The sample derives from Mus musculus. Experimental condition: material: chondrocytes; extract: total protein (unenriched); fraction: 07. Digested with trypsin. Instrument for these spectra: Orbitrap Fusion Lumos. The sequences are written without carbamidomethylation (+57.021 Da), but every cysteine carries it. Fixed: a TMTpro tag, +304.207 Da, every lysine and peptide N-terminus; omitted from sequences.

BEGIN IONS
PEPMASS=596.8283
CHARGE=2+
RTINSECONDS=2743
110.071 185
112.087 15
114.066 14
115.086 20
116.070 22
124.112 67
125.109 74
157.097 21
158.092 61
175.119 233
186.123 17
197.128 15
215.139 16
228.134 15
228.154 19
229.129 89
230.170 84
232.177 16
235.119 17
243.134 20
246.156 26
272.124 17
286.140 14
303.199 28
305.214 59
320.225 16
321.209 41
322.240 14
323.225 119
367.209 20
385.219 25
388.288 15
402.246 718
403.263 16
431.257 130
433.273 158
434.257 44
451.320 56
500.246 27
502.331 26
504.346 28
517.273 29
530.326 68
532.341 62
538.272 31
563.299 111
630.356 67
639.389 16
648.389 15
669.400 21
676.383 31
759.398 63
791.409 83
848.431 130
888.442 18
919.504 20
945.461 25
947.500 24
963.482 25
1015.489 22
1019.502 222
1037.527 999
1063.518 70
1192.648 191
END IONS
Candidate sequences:
1. EEIDGVAR | 99%
PTMs: only the fixed ones; Formula: C44[13C]7H86N12[15N]2O18; Calculated mass: 1191.6420 Da; Error: +0.0 ppm; Intensity explained: 42%; Bonds covered: 7 of 7; Protein match: Protein SCO1 homolog, mitochondrial (Sco1, Q5SUC9); Residues: 215-222; Species: Mus musculus; Residues the ladder does not order: none
Assignments: 175.119: y1; 246.156: y2; 402.246: y4; 517.273: y5; 630.356: y6; 759.398: y7; 434.257: b1; 563.299: b2; 676.383: b3; 791.409: b4; 848.431: b5; 947.500: b6; 158.092: y1-NH3; 229.129: y2-NH3; 385.219: y4-NH3; 500.246: y5-NH3; 648.389: a3; 919.504: a6; 1192.648: parent; 228.134: internal GVA; 272.124: internal DGV; 286.140: internal IDG; 112.087: immonium R-NH3; 305.214: cleaved tag